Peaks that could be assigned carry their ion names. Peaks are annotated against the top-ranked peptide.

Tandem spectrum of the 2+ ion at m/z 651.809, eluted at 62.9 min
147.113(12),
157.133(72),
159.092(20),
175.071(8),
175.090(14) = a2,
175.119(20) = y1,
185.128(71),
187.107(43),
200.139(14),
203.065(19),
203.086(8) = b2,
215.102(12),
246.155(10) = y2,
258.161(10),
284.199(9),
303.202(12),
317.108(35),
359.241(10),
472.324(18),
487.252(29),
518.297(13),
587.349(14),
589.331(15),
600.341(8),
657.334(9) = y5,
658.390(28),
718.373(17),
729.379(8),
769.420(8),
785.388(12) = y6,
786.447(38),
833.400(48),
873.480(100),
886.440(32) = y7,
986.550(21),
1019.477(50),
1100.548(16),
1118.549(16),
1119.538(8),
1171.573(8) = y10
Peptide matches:
  MADVTQTYFAR - good, 90%
Formula: C57H87N15O18S; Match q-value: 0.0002; Source protein: Peptidase M20 dimerisation domain-containing protein (Rmet_3665, Q1LH39); Location: 277-287; Protein's organism: Cupriavidus metallidurans; Stretches of unproven order: D3-V4, T7-F9
Probably co-isolated: AIVWDEASQGVK (2+), giving y1 147.113, b2 185.128, y3 303.202, y6 589.331, y7 718.373, y8 833.400, y9 1019.477, y10 1118.549

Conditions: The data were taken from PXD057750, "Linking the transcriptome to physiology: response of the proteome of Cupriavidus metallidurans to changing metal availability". Organism of origin: Cupriavidus metallidurans CH34. Recorded for this sample: medium: Tris-buffered mineral salt medium with sodium gluconate. Protease for the digest: trypsin. Run on Orbitrap Exploris 480, fragmented with HCD.